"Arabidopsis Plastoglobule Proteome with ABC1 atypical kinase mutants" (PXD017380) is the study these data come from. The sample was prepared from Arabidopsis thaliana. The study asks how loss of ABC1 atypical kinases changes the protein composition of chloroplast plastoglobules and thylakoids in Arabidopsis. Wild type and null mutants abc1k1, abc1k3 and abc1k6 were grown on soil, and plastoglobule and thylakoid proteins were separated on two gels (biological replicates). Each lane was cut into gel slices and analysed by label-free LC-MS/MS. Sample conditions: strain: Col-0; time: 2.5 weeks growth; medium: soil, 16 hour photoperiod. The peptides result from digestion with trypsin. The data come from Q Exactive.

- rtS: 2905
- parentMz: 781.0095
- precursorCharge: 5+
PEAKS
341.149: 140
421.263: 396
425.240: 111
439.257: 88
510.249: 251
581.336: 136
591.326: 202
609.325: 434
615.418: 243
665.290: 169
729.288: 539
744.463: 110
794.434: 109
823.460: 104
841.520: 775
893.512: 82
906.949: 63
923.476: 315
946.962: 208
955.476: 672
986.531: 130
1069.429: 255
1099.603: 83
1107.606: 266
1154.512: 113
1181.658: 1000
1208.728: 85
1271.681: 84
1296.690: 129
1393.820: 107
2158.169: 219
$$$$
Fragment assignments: 615.418 y5; 744.463 y6 +E; 841.520 y7 +P; 421.263 y7++; 1181.658 y10 +PEN; 591.326 y10++; 1296.690 y11 +D; 906.949 y16++; 955.476 y17++ +P; 794.434 b8; 893.512 b9 +V; 1107.606 b11 +VD; 923.476 y17-CH4SO++; 946.962 y17-NH3++; 341.149 int. PEN; 425.240 int. PVEV; 439.257 int. PLLD; 609.325 int. PSPVEV
Proposed sequence: GVQPLLDAVVDYLPSPVEVPPM(ox)NGTDPENPEITIIR
Probability: 0.90
Mods: oxidation on M22
Formula: C174H278N42O57S
Calculated mass: 3899.9867 Da
Error: +6.3 ppm
Cleavages seen: 10 of 35
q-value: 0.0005
Precursor neutral mass: 3900.011 Da